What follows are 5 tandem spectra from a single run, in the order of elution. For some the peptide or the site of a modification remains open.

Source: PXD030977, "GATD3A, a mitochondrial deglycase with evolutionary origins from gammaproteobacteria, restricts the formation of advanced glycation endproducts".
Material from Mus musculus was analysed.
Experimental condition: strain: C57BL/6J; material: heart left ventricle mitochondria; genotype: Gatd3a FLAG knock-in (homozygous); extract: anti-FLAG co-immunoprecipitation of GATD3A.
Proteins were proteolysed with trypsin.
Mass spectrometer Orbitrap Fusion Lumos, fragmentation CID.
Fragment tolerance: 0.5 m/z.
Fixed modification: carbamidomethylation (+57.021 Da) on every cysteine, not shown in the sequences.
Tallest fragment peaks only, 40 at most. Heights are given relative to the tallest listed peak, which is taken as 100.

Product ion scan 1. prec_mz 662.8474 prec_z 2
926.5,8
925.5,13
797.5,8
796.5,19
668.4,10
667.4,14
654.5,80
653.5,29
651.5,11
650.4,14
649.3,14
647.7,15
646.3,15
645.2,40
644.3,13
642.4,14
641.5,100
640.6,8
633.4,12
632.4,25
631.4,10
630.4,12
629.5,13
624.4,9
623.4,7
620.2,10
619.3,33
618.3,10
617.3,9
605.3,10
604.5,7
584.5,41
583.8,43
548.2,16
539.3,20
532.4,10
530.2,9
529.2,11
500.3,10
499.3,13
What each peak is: 583.8 [y10++]; 796.5 [y7+]; 667.4 [y6+]; 925.5 [y8+]; 499.3 [y4+]; 529.2 [b4+]; 797.5 [y7+ iso1]; 926.5 [y8+ iso1]
Peptide: (carb)-DLQEEPAPVRK [more likely than not]
Precursor neutral mass: 1323.680 Da

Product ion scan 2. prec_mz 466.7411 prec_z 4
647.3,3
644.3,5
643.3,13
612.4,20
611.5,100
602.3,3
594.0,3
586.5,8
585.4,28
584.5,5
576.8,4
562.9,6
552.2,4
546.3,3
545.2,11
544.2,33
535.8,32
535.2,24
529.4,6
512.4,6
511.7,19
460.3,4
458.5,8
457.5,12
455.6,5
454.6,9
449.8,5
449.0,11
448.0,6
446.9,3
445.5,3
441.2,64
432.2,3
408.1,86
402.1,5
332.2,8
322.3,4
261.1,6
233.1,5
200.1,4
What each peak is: 611.5 [y10++]; 408.1 [y10+++]; 441.2 [y11+++]; 544.2 [b5+]; 535.2 [y14+++]; 511.7 [y13+++]; 643.3 [b6+]; 545.2 [b5+ iso1]; 332.2 [b3+]; 562.9 [y9++]; 261.1 [b2+]; 644.3 [b6+ iso1]; 233.1 [a2+]; 576.8 [b10++]
Peptide: IFAPDVPQM(ox)HVIDHTK [highly likely]
Mods: oxidation on M9; Explained intensity: 65%; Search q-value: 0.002; Precursor neutral mass: 1862.935 Da

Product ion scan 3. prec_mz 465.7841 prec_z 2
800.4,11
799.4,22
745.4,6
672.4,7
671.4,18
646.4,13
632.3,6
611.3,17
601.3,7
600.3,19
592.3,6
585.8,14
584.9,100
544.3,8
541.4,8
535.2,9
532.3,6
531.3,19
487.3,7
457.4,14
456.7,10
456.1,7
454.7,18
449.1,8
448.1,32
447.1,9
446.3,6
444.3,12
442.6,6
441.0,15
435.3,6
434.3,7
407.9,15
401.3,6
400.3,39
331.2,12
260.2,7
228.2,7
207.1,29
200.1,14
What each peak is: 400.3 [b4+]; 799.4 [b8+]; 600.3 [b6+]; 531.3 [y5+]; 671.4 [b7+]; 444.3 [y4+]; 331.2 [y3+]; 800.4 [b8+ iso1]; 456.7 [parent-H2O++]; 601.3 [b6+ iso1]; 260.2 [y2+]; 487.3 [b5+]; 672.4 [b7+ iso1]; 401.3 [b4+ iso1]; 532.3 [y5+ iso1]; 632.3 [y6+]; 745.4 [y7+]
Peptide: GKITSLAQL [almost certain]
Mods: none; Explained intensity: 37%; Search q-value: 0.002; Precursor neutral mass: 929.554 Da

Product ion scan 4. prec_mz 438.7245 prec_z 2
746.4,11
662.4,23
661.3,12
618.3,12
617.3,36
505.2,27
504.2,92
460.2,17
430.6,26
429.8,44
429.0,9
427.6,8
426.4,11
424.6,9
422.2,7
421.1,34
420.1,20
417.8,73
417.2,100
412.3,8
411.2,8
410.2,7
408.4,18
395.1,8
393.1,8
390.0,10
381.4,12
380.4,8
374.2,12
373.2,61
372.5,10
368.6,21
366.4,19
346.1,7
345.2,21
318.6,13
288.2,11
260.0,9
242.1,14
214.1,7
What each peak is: 417.2 [y3+]; 504.2 [y4+]; 373.2 [b3+]; 429.8 [parent-H2O++]; 617.3 [y5+]; 505.2 [y4+ iso1]; 345.2 [a3+]; 460.2 [b4+]; 242.1 [b2-H2O+]; 618.3 [y5+ iso1]; 374.2 [b3+ iso1]; 746.4 [y6+]; 288.2 [y2+]; 260.0 [b2+]
Peptide: (carb)-SEISELR [highly likely]
Mods: carbamylation on the N-terminus; Explained intensity: 54%; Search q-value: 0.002; Precursor neutral mass: 875.434 Da

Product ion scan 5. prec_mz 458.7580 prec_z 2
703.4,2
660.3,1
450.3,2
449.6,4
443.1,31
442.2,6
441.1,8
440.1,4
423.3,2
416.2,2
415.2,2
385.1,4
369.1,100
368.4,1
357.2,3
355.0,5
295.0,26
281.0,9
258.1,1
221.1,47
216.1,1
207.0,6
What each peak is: -
Peptide: (carb)-NVLELTGK [less likely]
Precursor neutral mass: 915.501 Da